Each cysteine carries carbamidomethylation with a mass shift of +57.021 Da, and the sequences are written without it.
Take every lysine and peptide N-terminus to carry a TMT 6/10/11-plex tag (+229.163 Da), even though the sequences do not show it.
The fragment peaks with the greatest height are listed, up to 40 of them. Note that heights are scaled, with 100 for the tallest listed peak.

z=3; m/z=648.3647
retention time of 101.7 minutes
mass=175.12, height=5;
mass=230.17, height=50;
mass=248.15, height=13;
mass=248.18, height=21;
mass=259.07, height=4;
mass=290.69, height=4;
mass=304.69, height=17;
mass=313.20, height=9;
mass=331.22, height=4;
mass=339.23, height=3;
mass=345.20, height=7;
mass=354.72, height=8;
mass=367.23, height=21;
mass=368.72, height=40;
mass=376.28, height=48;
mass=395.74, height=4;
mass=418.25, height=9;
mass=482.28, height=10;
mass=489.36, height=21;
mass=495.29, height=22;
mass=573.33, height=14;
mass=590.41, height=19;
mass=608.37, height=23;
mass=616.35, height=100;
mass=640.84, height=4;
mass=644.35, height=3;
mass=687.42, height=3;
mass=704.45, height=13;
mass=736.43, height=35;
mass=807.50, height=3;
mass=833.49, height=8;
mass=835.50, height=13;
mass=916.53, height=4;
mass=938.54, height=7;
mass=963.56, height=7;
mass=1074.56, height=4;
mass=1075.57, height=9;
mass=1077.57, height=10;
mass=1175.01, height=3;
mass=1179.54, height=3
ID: HQLQVQM[Oxidation]ENTLK
Confidence: confident
Mods: oxidation on M7 | Calculated monoisotopic mass: 1942.0712 Da | Error: +0.6 ppm | Share of listed intensity explained: 63% | Bond coverage: 11 of 11 | Protein: Early endosome antigen 1 (EEA1, Q15075) | Species: Homo sapiens | Precursor neutral mass: 1942.072 Da
Annotated peaks: {"230.17": "whole tag", "376.28": "y1", "368.72": "b4²⁺", "736.43": "b4", "608.37": "b3", "495.29": "b2", "367.23": "b1", "489.36": "y2", "590.41": "y3", "304.69": "b3²⁺", "704.45": "y4", "835.50": "b5", "248.15": "b2²⁺", "482.28": "b6²⁺", "418.25": "b5²⁺", "833.49": "y5", "963.56": "b6", "916.53": "y6-CH4SO", "339.23": "a1", "807.50": "a5", "687.42": "y4-NH3"}

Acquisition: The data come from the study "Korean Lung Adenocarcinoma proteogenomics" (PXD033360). The biological material was derived from Homo sapiens. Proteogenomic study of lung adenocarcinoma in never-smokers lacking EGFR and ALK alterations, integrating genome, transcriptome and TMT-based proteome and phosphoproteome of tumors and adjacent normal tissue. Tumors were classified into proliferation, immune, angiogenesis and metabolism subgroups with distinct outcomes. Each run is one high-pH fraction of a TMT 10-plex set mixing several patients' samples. Sample details: material: lung tissue; clinical group: never-smoker lung adenocarcinoma without EGFR or ALK alteration; extract: tryptic peptides, high-pH reversed-phase fraction, global proteome; fraction: 23. Proteolysis was carried out with trypsin. Acquisition details: instrument Q Exactive, fragmentation HCD.